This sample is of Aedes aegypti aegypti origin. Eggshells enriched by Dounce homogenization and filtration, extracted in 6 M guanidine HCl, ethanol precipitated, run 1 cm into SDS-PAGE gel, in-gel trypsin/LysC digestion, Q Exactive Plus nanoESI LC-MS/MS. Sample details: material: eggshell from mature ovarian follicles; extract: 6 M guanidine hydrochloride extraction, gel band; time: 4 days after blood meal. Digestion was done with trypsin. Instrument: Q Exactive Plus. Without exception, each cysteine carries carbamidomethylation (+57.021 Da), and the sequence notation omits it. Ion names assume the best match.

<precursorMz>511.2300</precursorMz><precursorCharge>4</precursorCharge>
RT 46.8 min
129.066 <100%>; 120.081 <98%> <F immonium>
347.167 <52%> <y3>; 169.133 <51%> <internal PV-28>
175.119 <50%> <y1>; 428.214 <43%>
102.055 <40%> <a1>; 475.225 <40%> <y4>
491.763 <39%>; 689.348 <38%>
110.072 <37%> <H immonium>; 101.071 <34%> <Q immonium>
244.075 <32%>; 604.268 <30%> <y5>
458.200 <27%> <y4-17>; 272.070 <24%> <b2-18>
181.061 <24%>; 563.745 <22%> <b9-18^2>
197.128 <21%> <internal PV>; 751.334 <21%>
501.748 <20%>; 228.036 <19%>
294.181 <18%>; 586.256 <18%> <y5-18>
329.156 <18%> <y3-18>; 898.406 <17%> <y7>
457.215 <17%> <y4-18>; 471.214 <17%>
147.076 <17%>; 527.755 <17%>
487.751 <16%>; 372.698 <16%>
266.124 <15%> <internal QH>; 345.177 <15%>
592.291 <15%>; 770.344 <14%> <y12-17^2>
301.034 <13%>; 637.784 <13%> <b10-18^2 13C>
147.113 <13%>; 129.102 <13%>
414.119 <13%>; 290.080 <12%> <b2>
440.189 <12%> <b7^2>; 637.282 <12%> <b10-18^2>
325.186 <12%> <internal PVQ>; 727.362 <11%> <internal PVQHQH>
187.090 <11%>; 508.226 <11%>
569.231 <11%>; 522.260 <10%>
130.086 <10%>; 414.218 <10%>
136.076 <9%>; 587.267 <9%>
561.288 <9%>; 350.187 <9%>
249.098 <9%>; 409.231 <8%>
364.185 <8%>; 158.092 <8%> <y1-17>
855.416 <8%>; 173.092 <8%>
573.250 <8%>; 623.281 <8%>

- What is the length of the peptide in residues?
  It has 16 residues.

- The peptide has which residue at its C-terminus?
  Arginine (R).

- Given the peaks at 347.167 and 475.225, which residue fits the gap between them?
  Difference 128.058, in line with glutamine (Q) (residue mass 128.059).

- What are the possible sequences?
  ECPVQHQHQFFEQGDR (near certain)

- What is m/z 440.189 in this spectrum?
  The ion b7^2 accounts for m/z 440.189: the first 7 residues (ECPVQHQ), charge 2+.

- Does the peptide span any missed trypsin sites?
  None present.

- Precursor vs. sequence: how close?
  Referenced to the computed m/z of 511.2288, the error is +2.4 ppm.